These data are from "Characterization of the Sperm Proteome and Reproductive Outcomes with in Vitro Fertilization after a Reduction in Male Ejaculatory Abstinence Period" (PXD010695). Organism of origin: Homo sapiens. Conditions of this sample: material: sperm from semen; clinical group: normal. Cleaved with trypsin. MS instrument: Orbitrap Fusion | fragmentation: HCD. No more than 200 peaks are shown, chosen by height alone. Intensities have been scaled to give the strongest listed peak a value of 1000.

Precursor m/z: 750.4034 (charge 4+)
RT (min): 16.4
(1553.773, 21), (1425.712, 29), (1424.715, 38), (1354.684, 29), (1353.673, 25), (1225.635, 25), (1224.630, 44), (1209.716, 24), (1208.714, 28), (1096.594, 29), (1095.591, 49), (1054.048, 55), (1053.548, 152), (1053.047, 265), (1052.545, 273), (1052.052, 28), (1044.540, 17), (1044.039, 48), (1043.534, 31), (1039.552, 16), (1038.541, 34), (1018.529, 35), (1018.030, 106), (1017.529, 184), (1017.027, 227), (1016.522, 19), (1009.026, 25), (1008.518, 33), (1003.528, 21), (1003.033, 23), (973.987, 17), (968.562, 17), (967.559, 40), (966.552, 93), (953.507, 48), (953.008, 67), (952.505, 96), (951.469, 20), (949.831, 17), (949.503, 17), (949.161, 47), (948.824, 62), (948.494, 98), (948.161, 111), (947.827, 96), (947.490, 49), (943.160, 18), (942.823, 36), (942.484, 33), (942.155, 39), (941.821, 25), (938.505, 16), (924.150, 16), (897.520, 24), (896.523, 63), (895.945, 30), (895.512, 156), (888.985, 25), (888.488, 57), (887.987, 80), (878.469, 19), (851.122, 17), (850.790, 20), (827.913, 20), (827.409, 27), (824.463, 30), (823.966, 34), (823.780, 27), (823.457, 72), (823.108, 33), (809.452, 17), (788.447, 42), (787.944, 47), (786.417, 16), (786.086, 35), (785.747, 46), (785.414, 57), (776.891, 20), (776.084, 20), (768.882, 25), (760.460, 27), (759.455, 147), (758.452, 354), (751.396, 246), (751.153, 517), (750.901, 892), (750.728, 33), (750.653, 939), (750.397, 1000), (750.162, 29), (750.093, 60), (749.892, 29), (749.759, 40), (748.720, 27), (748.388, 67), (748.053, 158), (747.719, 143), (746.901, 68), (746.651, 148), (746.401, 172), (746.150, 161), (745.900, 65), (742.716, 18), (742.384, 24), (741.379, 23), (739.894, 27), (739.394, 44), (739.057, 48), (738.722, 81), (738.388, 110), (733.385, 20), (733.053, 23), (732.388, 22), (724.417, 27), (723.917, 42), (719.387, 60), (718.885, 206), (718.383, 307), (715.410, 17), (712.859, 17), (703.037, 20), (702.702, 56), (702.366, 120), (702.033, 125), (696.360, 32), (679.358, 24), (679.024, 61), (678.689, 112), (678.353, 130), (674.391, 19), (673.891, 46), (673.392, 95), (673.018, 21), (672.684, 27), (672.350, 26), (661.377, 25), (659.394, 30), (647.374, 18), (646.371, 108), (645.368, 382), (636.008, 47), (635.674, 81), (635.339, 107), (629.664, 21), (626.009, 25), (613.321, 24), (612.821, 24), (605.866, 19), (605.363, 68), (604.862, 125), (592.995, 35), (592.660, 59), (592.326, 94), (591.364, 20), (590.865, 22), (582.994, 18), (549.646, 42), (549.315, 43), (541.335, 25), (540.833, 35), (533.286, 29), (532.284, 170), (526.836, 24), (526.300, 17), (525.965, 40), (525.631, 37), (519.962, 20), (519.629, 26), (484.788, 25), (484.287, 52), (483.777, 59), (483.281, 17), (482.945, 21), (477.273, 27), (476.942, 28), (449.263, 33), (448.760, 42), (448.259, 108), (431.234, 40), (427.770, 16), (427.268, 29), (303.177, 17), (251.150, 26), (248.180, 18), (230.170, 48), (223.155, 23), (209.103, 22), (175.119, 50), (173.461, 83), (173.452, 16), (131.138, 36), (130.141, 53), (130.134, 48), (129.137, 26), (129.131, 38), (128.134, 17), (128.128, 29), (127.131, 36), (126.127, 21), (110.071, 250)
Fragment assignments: y1 at 175.119; y2 at 303.177; y3 at 431.234; y4 at 532.284; y5 at 645.368; y6 at 758.452; y7 at 895.512; y7++ at 448.259; y8 at 966.552; y8++ at 483.777; y9 at 1095.591; y10 at 1224.630; y10++ at 612.821; y11 at 1353.673; y12 at 1424.715; y12++ at 712.859; y13++ at 776.891; y14++ at 827.409; y15++ at 895.945; y17++ at 1016.522; b3++ at 427.268; b4++ at 484.287; b5++ at 540.833; b6 at 1208.714; b6++ at 604.862; b7++ at 673.392; b8++ at 723.917; b8+++ at 482.945; b9++ at 787.944; b9+++ at 525.631; b10++ at 823.457; b10+++ at 549.315; b11++ at 887.987; b11+++ at 592.326; b12++ at 952.505; b12+++ at 635.339; b13++ at 1017.027; b13+++ at 678.353; b14++ at 1052.545; b14+++ at 702.033; b15+++ at 747.719; b16+++ at 785.414; b17+++ at 823.108; b13-NH3++ at 1008.518; b14-H2O++ at 1043.534; b14-NH3++ at 1044.039; parent-H2O++++ at 745.900; parent-NH3++++ at 746.150; AH internal at 209.103; HL-CO internal at 223.155; HL internal at 251.150; immonium H at 110.071; intact tag at 230.170; reporter at 126.127; reporter at 127.131; reporter at 128.128; reporter at 128.134; reporter at 129.131; reporter at 129.137; reporter at 130.134; reporter at 130.141; reporter at 131.138; b3++ M+1 at 427.770; y7++ M+1 at 448.760; y7++ M+2 at 449.263; b8+++ M+1 at 483.281; b4++ M+1 at 484.788; b9+++ M+1 at 525.965; b9+++ M+2 at 526.300; y4 M+1 at 533.286; b5++ M+1 at 541.335; b10+++ M+1 at 549.646; b11+++ M+1 at 592.660; b11+++ M+2 at 592.995; b6++ M+1 at 605.363; b6++ M+2 at 605.866; y10++ M+1 at 613.321; b12+++ M+1 at 635.674; b12+++ M+2 at 636.008; y5 M+1 at 646.371; y5 M+2 at 647.374; b7++ M+1 at 673.891; b7++ M+2 at 674.391; b13+++ M+1 at 678.689; b13+++ M+2 at 679.024; b13+++ M+3 at 679.358; b14+++ M+1 at 702.366; b14+++ M+2 at 702.702; b14+++ M+3 at 703.037; b8++ M+1 at 724.417; parent-NH3++++ M+1 at 746.401; parent-NH3++++ M+2 at 746.651; parent-NH3++++ M+3 at 746.901; b15+++ M+1 at 748.053; b15+++ M+2 at 748.388; b15+++ M+3 at 748.720; y6 M+1 at 759.455; y6 M+2 at 760.460; b16+++ M+1 at 785.747; b16+++ M+2 at 786.086; b16+++ M+3 at 786.417; b9++ M+1 at 788.447; y14++ M+1 at 827.913; b11++ M+1 at 888.488; b11++ M+2 at 888.985; y7 M+1 at 896.523; y7 M+2 at 897.520; b12++ M+1 at 953.008; b12++ M+2 at 953.507; y8 M+1 at 967.559; y8 M+2 at 968.562; b13-NH3++ M+1 at 1009.026; b13++ M+1 at 1017.529; b13++ M+2 at 1018.030; b13++ M+3 at 1018.529; b14-NH3++ M+1 at 1044.540; b14++ M+1 at 1053.047; b14++ M+2 at 1053.548; b14++ M+3 at 1054.048; y9 M+1 at 1096.594; b6 M+1 at 1209.716; y10 M+1 at 1225.635; y11 M+1 at 1354.684; y12 M+1 at 1425.712
Shortlist:
#1 (tmt)-HK(tmt)ENLQHTQAEEEAHLLTQQR (confidence 0.99)
PTMs: a TMT 6/10/11-plex tag on the N-terminus and a TMT 6/10/11-plex tag on K2 | Elemental formula: C122[13C]8H210N38[15N]2O41 | Calculated mass: 2997.5786 Da | Matched intensity: 56% | Protein: Serine/threonine-protein kinase TAO3 (TAOK3, Q9H2K8) | Location: 585-605 | Taxon: Homo sapiens | Order not fixed by the main ion series: H1-E3